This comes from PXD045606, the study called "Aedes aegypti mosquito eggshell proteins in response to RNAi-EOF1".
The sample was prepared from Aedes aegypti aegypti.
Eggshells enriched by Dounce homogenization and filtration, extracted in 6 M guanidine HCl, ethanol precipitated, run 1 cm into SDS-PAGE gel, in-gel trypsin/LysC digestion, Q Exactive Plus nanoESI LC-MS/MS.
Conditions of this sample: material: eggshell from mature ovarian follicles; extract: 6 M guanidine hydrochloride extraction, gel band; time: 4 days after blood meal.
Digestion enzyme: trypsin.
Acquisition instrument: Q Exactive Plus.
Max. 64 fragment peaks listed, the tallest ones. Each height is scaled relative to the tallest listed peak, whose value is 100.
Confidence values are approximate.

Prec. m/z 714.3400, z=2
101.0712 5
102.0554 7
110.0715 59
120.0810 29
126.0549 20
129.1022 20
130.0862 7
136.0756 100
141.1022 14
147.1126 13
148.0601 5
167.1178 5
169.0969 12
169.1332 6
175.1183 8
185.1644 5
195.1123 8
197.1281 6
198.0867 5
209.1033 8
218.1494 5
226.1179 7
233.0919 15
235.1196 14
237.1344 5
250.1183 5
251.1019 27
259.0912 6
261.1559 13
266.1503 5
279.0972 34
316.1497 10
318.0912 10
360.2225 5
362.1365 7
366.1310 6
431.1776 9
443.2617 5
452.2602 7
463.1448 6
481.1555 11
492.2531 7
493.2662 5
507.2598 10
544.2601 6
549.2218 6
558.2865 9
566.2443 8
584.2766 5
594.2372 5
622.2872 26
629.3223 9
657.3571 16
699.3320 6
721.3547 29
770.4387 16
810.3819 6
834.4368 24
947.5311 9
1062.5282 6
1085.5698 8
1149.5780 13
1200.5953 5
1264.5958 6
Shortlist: {"YDSDLLVDM(+15.99)VNK": "firm, 99%"}
PTMs: oxidation on M9
Chemical formula: C61H98N14O23S
Theoretical neutral mass: 1426.6650 Da
Error: +0.3 ppm
Backbone bonds with an ion: 11 of 11
Precursor neutral mass: 1426.665 Da
Order not shown by the fragments: none
Ions assigned: 129.1022 (y1-H2O), 130.0862 (y1-NH3), 136.0756 (Imm-Y), 147.1126 (y1), 251.1019 (a2), 261.1559 (y2), 279.0972 (b2), 316.1497 (int(SDL)), 318.0912 (int(DSD)), 360.2225 (y3), 362.1365 (int(VDM(+15.99))), 366.1310 (b3), 431.1776 (int(DSDL)), 443.2617 (y4-CH4SO), 463.1448 (b4-H2O), 481.1555 (b4), 507.2598 (y4), 558.2865 (y5-CH4SO), 566.2443 (a5), 594.2372 (b5), 622.2872 (y5), 657.3571 (y6-CH4SO), 721.3547 (y6), 770.4387 (y7-CH4SO), 834.4368 (y7), 947.5311 (y8), 1149.5780 (y10), 1264.5958 (y11)